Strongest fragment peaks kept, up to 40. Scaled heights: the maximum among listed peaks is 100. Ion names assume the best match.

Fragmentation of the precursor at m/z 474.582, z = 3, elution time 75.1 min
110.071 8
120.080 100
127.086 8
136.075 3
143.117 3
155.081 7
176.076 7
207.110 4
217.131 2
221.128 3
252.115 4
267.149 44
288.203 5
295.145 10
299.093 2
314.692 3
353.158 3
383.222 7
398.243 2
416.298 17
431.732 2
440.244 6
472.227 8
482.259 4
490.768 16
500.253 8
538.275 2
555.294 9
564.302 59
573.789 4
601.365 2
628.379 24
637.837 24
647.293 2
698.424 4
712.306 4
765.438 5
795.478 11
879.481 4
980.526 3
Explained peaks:
110.071,immonium H
120.080,immonium F
267.149,a2
295.145,b2
314.692,y5²⁺
353.158,internal TNH
383.222,y6²⁺
416.298,y3
431.732,y7-NH3²⁺
440.244,y7²⁺
482.259,y8-NH3²⁺
490.768,y8²⁺
555.294,y9-H2O²⁺
564.302,y9²⁺
628.379,y5
637.837,y10²⁺
765.438,y6
879.481,y7
980.526,y8
Sequences that fit: {"FFFTNHPDLRK": "very high, 99%"}
PTMs: none
Elemental formula: C68H96N18O16
Theoretical neutral mass: 1420.7252 Da
Explained intensity: 79%
Bond coverage: 7 of 10
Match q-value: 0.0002
Residues whose order the peaks leave open: P7-D8, L9-K11

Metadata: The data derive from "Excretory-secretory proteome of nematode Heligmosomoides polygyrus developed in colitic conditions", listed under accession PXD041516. Sampled organism(s): Heligmosomoides polygyrus bakeri. Sample conditions: material: excretory-secretory products; time: L4 stage (6 days post infection). Protease: trypsin. Instrument of acquisition: LTQ Orbitrap Elite.